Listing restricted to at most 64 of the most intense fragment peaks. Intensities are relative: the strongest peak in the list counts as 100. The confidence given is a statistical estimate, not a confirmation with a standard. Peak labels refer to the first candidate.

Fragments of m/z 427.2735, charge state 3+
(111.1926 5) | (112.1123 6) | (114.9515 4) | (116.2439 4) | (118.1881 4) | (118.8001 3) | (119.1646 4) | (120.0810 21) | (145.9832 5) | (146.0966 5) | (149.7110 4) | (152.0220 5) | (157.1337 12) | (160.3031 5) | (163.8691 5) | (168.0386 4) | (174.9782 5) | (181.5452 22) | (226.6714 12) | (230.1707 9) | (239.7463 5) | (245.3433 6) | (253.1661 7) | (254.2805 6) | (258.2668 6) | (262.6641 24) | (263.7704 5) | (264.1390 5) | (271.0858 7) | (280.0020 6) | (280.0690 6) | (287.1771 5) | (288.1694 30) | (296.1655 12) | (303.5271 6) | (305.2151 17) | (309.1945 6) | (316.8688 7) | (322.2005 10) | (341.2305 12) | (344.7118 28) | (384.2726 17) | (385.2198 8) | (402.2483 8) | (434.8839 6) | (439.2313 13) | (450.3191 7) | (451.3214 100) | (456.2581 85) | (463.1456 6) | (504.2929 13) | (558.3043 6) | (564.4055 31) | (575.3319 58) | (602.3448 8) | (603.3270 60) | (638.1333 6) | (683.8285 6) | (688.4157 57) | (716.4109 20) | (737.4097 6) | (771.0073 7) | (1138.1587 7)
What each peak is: y1 = 451.3214; y2 = 564.4055; b3 = 341.2305; b4 = 456.2581; b5 = 603.3270; b6 = 716.4109; b4-NH3 = 439.2313; a2 = 157.1337; a5 = 575.3319; a6 = 688.4157; int(LRD) = 385.2198; Imm-F = 120.0810; cleaved tag = 305.2151
Assignment: ALRDFLLK[TMTpro]
Estimated confidence: 99%
Mods: a TMTpro tag on K8; Elemental formula: C54[13C]7H103N13[15N]2O14; Calculated mass: 1278.7984 Da; Mass error: +0.2 ppm; Bonds covered: 5 of 7; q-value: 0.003; Measured neutral mass: 1278.799 Da

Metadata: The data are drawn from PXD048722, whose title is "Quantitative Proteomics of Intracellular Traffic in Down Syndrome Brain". Sample species: Mus musculus. Digestion was done with trypsin. These spectra were measured on Orbitrap Fusion.